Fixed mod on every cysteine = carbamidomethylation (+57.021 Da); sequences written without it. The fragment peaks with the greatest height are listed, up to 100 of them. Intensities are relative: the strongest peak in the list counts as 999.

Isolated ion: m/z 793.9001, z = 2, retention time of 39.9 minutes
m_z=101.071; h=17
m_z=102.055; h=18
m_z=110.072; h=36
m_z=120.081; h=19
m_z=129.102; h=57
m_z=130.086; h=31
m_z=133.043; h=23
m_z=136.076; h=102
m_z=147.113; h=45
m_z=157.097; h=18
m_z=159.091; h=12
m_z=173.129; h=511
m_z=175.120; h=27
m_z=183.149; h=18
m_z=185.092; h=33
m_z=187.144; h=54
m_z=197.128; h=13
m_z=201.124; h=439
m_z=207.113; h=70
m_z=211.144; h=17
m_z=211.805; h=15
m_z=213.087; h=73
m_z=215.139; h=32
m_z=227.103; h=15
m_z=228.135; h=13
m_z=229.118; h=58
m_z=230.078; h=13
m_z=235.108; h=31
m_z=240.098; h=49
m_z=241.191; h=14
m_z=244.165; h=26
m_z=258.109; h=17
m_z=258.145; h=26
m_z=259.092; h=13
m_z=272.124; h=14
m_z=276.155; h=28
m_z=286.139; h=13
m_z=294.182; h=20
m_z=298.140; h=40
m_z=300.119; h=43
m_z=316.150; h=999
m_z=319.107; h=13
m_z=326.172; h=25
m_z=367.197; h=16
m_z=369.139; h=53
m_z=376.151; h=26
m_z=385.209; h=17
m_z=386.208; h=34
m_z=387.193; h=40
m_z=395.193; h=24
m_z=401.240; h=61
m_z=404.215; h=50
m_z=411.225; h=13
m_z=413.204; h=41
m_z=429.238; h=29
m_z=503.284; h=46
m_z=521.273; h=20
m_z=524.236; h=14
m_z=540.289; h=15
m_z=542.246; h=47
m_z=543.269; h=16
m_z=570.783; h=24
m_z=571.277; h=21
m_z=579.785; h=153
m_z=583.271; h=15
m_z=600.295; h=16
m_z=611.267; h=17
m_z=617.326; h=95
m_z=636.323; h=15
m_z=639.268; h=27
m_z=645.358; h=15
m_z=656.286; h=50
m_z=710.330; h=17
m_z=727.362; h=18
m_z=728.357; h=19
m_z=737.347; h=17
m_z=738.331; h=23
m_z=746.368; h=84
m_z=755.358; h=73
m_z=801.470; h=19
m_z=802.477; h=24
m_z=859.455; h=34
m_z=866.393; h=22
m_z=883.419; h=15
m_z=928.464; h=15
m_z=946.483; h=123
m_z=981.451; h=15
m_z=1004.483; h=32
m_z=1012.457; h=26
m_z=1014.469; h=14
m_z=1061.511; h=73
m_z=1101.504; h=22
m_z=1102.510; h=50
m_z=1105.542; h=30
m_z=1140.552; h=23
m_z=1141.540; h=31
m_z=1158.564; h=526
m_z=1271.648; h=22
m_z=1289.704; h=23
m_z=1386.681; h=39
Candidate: SIDLPDSLENVQEK (confidence 0.99)
PTMs: none; Elemental formula: C67H111N17O27; Monoisotopic mass: 1585.7835 Da; Error: +1.3 ppm; Intensity explained: 76%; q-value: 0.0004; Protein match: GTP-binding protein RHO1 (RHO1, P06780); Position in protein: 90-103; Termini: one end was not made by the enzyme
Interpreted peaks:
316.150: b3
1158.564: y10
173.129: a2
201.124: b2
579.785: y10++
946.483: y8
617.326: y5
746.368: y6
1061.511: y9
213.087: int(PD)
401.240: a4
229.118: int(ID)
129.102: y1-H2O
656.286: int(PDSLEN)
404.215: y3
240.098: int(QE-H2O)
542.246: int(PDSLE)
503.284: y4
147.113: y1
300.119: int(PDS)
413.204: int(LPDS)
298.140: b3-H2O
1386.681: y12
859.455: y7
386.208: y3-H2O
185.092: int(PD-CO)
130.086: y1-NH3
1141.540: y10-NH3
429.238: b4
276.155: y2
258.145: y2-H2O
326.172: int(DLP)
570.783: y10-H2O++
1140.552: y10-H2O
1271.648: y11
571.277: y10-NH3++
183.149: int(LP-CO)
102.055: imm. E
101.071: imm. Q
710.330: b7-H2O
258.109: int(QE)
211.144: int(LP)
600.295: y5-NH3
636.323: y11++
411.225: b4-H2O
228.135: int(VQ)

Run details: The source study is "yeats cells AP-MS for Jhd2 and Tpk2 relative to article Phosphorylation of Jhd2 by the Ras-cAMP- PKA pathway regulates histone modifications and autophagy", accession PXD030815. The sample is from Saccharomyces cerevisiae. Recorded for this sample: material: affinity-purified protein complexes from cell lysate; medium: YPD rich medium; time: grown to OD600 1.0; extract: anti-FLAG or IgG bead affinity purification, on-bead trypsin digest. Proteins were proteolysed with trypsin. Peptides were fragmented with HCD and the spectra were recorded on Q Exactive HF.